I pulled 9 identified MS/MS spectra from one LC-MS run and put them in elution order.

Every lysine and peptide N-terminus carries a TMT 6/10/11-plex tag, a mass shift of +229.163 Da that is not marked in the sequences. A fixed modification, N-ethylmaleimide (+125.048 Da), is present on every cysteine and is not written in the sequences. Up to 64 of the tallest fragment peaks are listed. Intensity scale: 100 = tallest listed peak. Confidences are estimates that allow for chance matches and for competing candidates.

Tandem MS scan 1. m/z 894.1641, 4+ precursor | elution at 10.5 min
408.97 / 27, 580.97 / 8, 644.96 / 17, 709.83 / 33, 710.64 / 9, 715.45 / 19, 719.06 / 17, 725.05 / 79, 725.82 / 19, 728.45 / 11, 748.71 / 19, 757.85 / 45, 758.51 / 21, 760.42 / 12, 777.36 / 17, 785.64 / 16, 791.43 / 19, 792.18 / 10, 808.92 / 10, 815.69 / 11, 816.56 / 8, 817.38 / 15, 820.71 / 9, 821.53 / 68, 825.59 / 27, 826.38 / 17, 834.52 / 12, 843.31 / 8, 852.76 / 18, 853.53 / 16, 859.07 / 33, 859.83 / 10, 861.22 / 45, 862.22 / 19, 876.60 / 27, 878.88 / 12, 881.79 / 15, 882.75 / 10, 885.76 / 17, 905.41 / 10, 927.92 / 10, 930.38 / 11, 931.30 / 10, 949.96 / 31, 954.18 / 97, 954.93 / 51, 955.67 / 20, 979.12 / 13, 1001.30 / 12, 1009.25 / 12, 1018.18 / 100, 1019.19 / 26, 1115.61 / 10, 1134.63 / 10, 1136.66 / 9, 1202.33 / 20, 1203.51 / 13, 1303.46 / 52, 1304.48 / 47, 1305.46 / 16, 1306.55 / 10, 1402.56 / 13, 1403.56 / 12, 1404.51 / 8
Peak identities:
m/z 408.97: b3²⁺
m/z 580.97: b6²⁺
m/z 644.96: b7²⁺
m/z 709.83: b8²⁺
m/z 725.05: b15³⁺
m/z 728.45: y6
m/z 757.85: b16³⁺
m/z 834.52: y15²⁺
m/z 843.31: y7
m/z 861.22: b11²⁺
m/z 930.38: y8
m/z 954.18: b13²⁺
m/z 1001.30: y9
m/z 1018.18: b14²⁺
m/z 1115.61: y10
m/z 1202.33: y11
m/z 1203.51: y11 isotope
m/z 1303.46: y12
m/z 1304.48: y12 isotope
m/z 1402.56: y13
m/z 1403.56: y13 isotope
Likeliest peptide: NKDQSEQETSDADQHVTSNASDSESSYR, probability 0.99
Explained intensity: 47%
Order not fixed by the main ion series: N1-D3, Q4-E6, T9-D11, A12-D13, S23-R28

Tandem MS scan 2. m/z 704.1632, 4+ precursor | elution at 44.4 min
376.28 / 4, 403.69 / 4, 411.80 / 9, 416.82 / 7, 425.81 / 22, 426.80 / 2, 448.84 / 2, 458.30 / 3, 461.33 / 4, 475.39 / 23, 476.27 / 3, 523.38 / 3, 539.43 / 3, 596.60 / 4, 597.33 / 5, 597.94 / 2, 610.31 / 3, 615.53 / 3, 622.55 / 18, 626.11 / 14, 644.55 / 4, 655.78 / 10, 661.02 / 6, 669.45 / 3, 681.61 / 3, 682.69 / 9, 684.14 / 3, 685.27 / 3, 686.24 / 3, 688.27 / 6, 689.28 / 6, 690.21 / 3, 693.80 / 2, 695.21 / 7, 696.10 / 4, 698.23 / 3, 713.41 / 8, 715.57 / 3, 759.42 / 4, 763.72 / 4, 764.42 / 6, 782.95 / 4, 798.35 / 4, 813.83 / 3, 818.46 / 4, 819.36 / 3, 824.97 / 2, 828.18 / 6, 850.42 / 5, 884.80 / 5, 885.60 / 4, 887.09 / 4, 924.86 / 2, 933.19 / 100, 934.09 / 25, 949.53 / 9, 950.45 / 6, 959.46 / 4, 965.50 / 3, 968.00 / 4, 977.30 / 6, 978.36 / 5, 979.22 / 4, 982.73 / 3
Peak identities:
m/z 425.81: b6²⁺
m/z 475.39: b7²⁺
m/z 622.55: y14³⁺
m/z 626.11: y9²⁺
m/z 655.78: y15³⁺
m/z 682.69: y10²⁺
m/z 713.41: b5
m/z 933.19: y14²⁺
m/z 949.53: b7
m/z 950.45: b7 isotope
Likeliest peptide: ITAPTHVPLQYIGPNQPQKPR, probability 0.99
Explained intensity: 48%
Protein match: Serine--tRNA ligase, mitochondrial (Sars2, Q9JJL8)
Protein positions: 490-510
Taxon: Mus musculus
Order not fixed by the main ion series: I1-T5, P8-Y11, G13-R21

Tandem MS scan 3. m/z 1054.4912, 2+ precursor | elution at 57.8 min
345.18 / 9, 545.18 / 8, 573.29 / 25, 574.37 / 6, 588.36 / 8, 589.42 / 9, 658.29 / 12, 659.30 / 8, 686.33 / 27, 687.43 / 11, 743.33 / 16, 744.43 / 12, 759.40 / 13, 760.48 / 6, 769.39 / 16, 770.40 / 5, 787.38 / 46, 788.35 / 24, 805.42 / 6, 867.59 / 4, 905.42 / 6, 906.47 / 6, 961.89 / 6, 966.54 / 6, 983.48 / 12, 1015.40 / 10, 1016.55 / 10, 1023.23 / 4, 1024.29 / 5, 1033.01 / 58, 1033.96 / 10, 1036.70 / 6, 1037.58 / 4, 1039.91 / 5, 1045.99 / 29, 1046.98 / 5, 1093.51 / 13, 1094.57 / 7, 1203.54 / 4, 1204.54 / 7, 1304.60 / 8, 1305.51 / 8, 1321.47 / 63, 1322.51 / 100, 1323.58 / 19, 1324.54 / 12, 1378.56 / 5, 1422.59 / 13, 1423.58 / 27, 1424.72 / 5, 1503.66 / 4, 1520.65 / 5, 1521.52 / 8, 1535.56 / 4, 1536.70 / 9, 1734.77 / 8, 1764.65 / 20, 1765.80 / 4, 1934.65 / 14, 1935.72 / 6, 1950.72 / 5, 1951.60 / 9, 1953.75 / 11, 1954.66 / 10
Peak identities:
m/z 345.18: b1
m/z 545.18: a2
m/z 573.29: b2
m/z 574.37: b2 isotope
m/z 588.36: y5
m/z 658.29: a3
m/z 686.33: b3
m/z 687.43: b3 isotope
m/z 759.40: a4
m/z 769.39: b4-H2O
m/z 787.38: b4
m/z 788.35: b4 isotope
m/z 905.42: y8
m/z 1015.40: b6
m/z 1093.51: y10
m/z 1094.57: y10 isotope
m/z 1203.54: b8
m/z 1321.47: y12
m/z 1422.59: y13
m/z 1503.66: b11-NH3
m/z 1520.65: b11
Likeliest peptide: DCLTPMGMTSENVAER, probability 0.99
Explained intensity: 39%
Protein match: 3-ketoacyl-CoA thiolase A, peroxisomal (Acaa1a, Q921H8)
Protein positions: 176-191
Taxon: Mus musculus
Order not fixed by the main ion series: P5-M6, G7-M8, T9-E11, N12-R16

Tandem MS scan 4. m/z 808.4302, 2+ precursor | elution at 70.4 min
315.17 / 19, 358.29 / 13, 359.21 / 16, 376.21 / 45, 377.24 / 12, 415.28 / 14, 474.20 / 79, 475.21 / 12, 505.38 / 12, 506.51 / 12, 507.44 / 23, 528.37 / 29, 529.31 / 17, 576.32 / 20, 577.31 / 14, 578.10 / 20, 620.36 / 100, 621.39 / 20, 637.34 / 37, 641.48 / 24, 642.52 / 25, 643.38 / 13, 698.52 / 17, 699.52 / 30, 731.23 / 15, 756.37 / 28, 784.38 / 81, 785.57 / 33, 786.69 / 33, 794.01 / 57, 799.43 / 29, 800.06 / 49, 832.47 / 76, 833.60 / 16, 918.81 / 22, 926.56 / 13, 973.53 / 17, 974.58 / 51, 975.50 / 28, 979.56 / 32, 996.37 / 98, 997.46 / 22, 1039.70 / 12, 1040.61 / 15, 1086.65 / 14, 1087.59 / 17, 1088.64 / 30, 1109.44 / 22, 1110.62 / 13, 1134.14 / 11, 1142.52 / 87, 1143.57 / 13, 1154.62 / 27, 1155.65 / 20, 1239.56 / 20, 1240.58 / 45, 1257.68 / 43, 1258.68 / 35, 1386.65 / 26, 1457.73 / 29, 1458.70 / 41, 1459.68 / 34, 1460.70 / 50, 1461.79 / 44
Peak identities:
m/z 358.29: y1-H2O
m/z 359.21: b1
m/z 376.21: y1
m/z 377.24: y1 isotope
m/z 474.20: b2
m/z 475.21: b2 isotope
m/z 507.44: y2
m/z 620.36: y3
m/z 621.39: y3 isotope
m/z 637.34: b3
m/z 756.37: a4
m/z 784.38: b4
m/z 785.57: b4 isotope
m/z 799.43: p-H2O²⁺
m/z 832.47: y5
m/z 833.60: y5 isotope
m/z 979.56: y6
m/z 996.37: b6
m/z 997.46: b6 isotope
m/z 1109.44: b7
m/z 1110.62: b7 isotope
m/z 1142.52: y7
m/z 1143.57: y7 isotope
m/z 1240.58: b8
m/z 1257.68: y8
m/z 1258.68: y8 isotope
Likeliest peptide: EDYFPDLMK, probability 0.99
Explained intensity: 52%
Protein match: Actin-histidine N-methyltransferase (Setd3, Q91WC0)
Protein positions: 76-84
Taxon: Mus musculus
Order not fixed by the main ion series: P5-D6

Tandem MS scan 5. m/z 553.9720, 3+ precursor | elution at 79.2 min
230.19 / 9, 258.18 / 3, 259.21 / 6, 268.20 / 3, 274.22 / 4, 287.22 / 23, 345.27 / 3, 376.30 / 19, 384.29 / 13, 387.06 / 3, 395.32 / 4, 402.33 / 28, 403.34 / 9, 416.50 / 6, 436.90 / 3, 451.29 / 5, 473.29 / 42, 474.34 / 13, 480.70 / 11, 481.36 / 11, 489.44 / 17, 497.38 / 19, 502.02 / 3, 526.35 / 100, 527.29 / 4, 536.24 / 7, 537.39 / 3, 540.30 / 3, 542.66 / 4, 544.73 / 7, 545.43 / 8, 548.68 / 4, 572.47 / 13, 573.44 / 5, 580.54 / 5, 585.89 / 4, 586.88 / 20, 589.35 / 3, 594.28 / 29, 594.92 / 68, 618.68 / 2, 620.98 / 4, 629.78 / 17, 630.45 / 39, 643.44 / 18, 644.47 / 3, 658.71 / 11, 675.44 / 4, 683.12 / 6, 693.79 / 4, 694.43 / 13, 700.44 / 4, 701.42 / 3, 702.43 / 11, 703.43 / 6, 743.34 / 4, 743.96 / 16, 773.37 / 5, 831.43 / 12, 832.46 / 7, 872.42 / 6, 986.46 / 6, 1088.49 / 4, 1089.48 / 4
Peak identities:
m/z 274.22: y2
m/z 345.27: y3
m/z 384.29: y4-H2O
m/z 402.33: y4
m/z 403.34: y4 isotope
m/z 473.29: y5
m/z 474.34: y5 isotope
m/z 480.70: b6²⁺
m/z 572.47: y6
m/z 573.44: y6 isotope
m/z 589.35: b3
m/z 594.28: b8²⁺
m/z 629.78: b9²⁺
m/z 658.71: b10²⁺
m/z 700.44: y7
m/z 702.43: b4
m/z 703.43: b4 isotope
m/z 831.43: b5
m/z 832.46: b5 isotope
m/z 1088.49: b7
Likeliest peptide: MDLLEEQVAGAVR, probability 0.90
Explained intensity: 32%
Protein match: EMILIN-1 (Emilin1, Q99K41)
Protein positions: 465-477
Taxon: Mus musculus
Order not fixed by the main ion series: M1-L3, V12-R13

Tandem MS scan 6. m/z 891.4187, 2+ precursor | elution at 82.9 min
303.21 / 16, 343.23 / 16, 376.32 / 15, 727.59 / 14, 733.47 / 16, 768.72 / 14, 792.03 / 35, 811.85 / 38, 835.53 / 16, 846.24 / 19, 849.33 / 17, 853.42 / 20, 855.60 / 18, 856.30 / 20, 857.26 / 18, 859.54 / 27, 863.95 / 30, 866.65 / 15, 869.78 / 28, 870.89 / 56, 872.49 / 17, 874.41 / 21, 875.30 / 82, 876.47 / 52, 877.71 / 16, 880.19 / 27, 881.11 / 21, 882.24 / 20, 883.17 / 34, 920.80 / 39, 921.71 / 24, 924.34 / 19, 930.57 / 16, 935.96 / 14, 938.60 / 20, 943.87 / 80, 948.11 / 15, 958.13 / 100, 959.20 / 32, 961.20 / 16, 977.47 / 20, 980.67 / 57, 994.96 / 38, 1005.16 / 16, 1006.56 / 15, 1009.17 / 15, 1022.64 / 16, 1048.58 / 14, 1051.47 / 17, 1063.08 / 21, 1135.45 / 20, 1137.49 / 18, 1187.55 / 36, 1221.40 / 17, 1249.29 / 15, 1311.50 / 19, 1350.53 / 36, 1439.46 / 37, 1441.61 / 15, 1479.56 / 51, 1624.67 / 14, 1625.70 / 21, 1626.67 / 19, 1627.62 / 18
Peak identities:
m/z 303.21: y2
m/z 343.23: b1
m/z 846.24: b4
m/z 883.17: p-NH3²⁺
m/z 1221.40: b6
m/z 1311.50: y8
m/z 1350.53: b7
m/z 1439.46: y9
m/z 1479.56: b8
Likeliest peptide: IQCFCFEEQR, probability 0.90
Explained intensity: 15%
Protein match: Cytochrome c oxidase assembly protein COX11, mitochondrial (Cox11, Q6P8I6)
Protein positions: 214-223
Taxon: Mus musculus
Order not fixed by the main ion series: C3-F4, C5-F6, Q9-R10

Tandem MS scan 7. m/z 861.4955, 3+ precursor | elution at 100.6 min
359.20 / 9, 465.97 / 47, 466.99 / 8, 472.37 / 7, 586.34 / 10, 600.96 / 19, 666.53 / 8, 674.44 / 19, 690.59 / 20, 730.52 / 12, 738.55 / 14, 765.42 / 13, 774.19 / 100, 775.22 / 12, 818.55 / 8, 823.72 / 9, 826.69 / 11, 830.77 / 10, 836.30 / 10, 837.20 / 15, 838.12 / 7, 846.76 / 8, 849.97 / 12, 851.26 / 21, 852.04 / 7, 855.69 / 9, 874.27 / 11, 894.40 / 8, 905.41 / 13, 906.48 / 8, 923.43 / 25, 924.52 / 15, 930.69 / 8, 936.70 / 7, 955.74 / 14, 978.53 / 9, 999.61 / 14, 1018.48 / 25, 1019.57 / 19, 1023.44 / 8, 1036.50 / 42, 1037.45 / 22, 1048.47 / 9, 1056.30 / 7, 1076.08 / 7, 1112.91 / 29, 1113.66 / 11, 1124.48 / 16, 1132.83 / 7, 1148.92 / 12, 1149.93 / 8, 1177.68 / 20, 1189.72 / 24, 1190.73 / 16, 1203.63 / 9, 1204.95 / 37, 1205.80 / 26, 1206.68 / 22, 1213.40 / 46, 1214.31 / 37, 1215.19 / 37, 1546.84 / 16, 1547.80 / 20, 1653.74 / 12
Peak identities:
m/z 359.20: b1
m/z 465.97: y6²⁺
m/z 472.37: b2
m/z 586.34: b3
m/z 666.53: y16³⁺
m/z 730.52: y4
m/z 774.19: y12²⁺
m/z 830.77: y13²⁺
m/z 836.30: b5
m/z 855.69: p-H2O³⁺
m/z 874.27: y14²⁺
m/z 905.41: b6-H2O
m/z 906.48: b6-H2O isotope
m/z 923.43: b6
m/z 924.52: b6 isotope
m/z 930.69: y6
m/z 955.74: y15²⁺
m/z 1018.48: b7-H2O
m/z 1019.57: b7-H2O isotope
m/z 1036.50: b7
m/z 1037.45: b7 isotope
m/z 1056.30: y17²⁺
m/z 1112.91: y18²⁺
m/z 1132.83: y8
m/z 1189.72: y9
m/z 1190.73: y9 isotope
m/z 1204.95: b18²⁺
m/z 1546.84: y12
Likeliest peptide: ELNSYSIPFLGSDISVVKR, probability 0.99
Explained intensity: 51%
Protein match: Saccharopine dehydrogenase-like oxidoreductase (Sccpdh, Q8R127)
Protein positions: 240-258
Taxon: Mus musculus
Order not fixed by the main ion series: P8-L10, S12-D13, I14-S15, V16-K18

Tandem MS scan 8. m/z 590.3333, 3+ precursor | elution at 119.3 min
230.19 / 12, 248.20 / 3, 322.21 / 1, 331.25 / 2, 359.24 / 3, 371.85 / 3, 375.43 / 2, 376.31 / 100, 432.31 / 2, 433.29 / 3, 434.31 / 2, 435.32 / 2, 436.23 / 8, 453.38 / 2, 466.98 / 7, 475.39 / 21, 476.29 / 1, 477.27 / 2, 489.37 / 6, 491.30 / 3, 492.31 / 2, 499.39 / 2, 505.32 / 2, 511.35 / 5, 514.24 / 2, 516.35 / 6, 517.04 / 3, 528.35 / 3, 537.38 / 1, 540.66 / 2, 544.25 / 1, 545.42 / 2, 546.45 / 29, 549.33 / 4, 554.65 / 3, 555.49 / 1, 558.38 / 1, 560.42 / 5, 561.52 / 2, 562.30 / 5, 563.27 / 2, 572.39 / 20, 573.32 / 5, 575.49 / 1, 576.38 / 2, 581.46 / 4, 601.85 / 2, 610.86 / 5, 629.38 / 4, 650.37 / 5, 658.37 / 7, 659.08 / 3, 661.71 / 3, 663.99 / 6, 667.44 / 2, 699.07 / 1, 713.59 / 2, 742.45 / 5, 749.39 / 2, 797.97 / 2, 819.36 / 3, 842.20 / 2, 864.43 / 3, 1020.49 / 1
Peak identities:
m/z 436.23: y3
m/z 453.38: b7²⁺
m/z 549.33: y4
m/z 560.42: b9²⁺
m/z 610.86: b10²⁺
m/z 629.38: b5
m/z 650.37: y5
m/z 667.44: b11²⁺
m/z 742.45: b6
m/z 749.39: y6
m/z 797.97: b13²⁺
m/z 864.43: y7
Likeliest peptide: GTVAAIYDVTLNFR, probability 0.90
Explained intensity: 13%
Protein match: 1-acyl-sn-glycerol-3-phosphate acyltransferase gamma (Agpat3, Q9D517)
Protein positions: 220-233
Taxon: Mus musculus
Order not fixed by the main ion series: G1-A5, N12-F13

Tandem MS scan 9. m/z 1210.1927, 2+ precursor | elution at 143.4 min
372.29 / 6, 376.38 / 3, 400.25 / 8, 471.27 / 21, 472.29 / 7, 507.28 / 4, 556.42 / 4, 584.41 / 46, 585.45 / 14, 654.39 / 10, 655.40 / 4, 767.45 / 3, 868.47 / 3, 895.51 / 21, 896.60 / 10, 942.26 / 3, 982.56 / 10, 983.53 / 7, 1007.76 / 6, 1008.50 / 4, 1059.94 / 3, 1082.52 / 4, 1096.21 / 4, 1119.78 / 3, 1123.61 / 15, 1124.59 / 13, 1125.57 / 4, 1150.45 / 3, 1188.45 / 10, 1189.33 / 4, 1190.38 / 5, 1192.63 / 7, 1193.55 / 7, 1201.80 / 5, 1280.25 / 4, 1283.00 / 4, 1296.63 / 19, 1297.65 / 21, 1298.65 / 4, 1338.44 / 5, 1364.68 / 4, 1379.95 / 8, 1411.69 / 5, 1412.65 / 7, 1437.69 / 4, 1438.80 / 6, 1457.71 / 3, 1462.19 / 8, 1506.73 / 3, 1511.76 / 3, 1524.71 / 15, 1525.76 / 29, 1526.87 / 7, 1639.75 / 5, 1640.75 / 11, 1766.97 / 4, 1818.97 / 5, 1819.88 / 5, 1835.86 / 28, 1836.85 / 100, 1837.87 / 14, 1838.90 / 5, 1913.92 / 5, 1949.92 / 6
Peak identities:
m/z 372.29: a2
m/z 376.38: y1
m/z 400.25: b2
m/z 471.27: b3
m/z 472.29: b3 isotope
m/z 507.28: y2
m/z 556.42: a4
m/z 584.41: b4
m/z 585.45: b4 isotope
m/z 654.39: y3
m/z 655.40: y3 isotope
m/z 767.45: y4
m/z 868.47: y5
m/z 895.51: b7
m/z 896.60: b7 isotope
m/z 982.56: y6
m/z 983.53: y6 isotope
m/z 1008.50: b8
m/z 1123.61: b9
m/z 1124.59: b9 isotope
m/z 1296.63: y9
m/z 1411.69: y10
m/z 1437.69: b12
m/z 1506.73: y11-H2O
m/z 1524.71: y11
m/z 1639.75: y12
m/z 1818.97: y14-NH3
m/z 1819.88: y14-NH3 isotope
m/z 1835.86: y14
Likeliest peptide: GIAIPVDLDSQVNTLFMK, probability 0.99
Explained intensity: 48%
Protein match: Inositol 1,4,5-trisphosphate-gated calcium channel ITPR2 (Itpr2, Q9Z329)
Protein positions: 1548-1565
Taxon: Mus musculus
Order not fixed by the main ion series: G1-I2, P5-V6, S10-V12

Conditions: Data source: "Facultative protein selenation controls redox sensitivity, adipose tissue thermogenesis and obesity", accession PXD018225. The sample comes from Mus musculus. Proteolysis: trypsin. MS instrument: LTQ Orbitrap Velos | fragmentation: CID. Fragments were measured at unit resolution, so match them within 0.5 m/z.